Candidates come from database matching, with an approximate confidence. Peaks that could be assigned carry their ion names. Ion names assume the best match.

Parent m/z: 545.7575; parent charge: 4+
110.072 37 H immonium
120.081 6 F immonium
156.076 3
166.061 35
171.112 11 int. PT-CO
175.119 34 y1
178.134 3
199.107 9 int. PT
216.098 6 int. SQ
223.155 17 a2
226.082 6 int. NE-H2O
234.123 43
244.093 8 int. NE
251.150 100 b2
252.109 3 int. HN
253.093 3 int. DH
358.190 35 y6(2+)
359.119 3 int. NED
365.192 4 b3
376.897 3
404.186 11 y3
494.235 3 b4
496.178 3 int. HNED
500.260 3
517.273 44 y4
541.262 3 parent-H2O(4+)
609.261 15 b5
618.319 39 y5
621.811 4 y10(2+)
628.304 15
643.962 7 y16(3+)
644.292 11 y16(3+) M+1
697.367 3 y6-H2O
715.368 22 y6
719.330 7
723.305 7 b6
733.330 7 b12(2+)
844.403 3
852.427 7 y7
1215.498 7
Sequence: IHNEDNSQFKDHPTLNDR, probability 99%
PTMs: none
Calculated monoisotopic mass: 2179.0043 Da
Share of listed intensity explained: 79%
Taxon: Homo sapiens
Precursor neutral mass: 2179.001 Da

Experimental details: The biological source of the sample is Homo sapiens. Protein digestion was performed with trypsin. Which fragmentation method? HCD.